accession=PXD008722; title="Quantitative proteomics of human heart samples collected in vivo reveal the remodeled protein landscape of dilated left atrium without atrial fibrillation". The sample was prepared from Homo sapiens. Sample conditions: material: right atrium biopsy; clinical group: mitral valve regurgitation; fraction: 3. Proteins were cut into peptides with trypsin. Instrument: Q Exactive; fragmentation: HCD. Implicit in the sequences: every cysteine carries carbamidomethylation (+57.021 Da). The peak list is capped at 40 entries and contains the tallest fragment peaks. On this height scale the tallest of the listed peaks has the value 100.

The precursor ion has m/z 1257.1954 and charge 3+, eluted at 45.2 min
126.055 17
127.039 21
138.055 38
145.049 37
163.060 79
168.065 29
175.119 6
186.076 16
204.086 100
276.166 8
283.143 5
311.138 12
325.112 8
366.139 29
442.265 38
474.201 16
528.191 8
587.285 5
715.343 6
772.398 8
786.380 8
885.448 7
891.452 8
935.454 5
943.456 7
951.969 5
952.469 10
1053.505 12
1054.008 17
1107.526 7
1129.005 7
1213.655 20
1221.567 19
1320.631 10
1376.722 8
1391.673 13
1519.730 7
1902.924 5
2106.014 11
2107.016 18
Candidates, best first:
- YFYLQAVNSEGQN(HexNAc2Hex9)LTR picked at isotope +2 [0.90]
Monoisotopic mass: 3766.5613 Da
Explained intensity: 54%
Cleavages seen: 8 of 15
Organism: Homo sapiens
Precursor neutral mass: 3768.564 Da (M+2 peak)
Peak labels:
126.055 17 n/a
127.039 21 n/a
138.055 38 HexNAc fragment oxonium
145.049 37 n/a
163.060 79 n/a
168.065 29 HexNAc-2H2O oxonium
175.119 6 y1
186.076 16 HexNAc-H2O oxonium
204.086 100 HexNAc oxonium
276.166 8 y2
283.143 5 a2
311.138 12 b2
325.112 8 n/a
366.139 29 HexHexNAc oxonium
442.265 38 n/a
474.201 16 b3
528.191 8 Hex2HexNAc oxonium
587.285 5 b4
715.343 6 b5
772.398 8 n/a
786.380 8 b6
885.448 7 b7
891.452 8 n/a
935.454 5 n/a
943.456 7 n/a
951.969 5 Y0 2+
952.469 10 Y0 2+ isotope
1053.505 12 Y1 2+
1054.008 17 Y1 2+ isotope
1107.526 7 n/a
1129.005 7 n/a
1213.655 20 n/a
1221.567 19 n/a
1320.631 10 n/a
1376.722 8 n/a
1391.673 13 n/a
1519.730 7 n/a
1902.924 5 Y0
2106.014 11 Y1
2107.016 18 Y1 isotope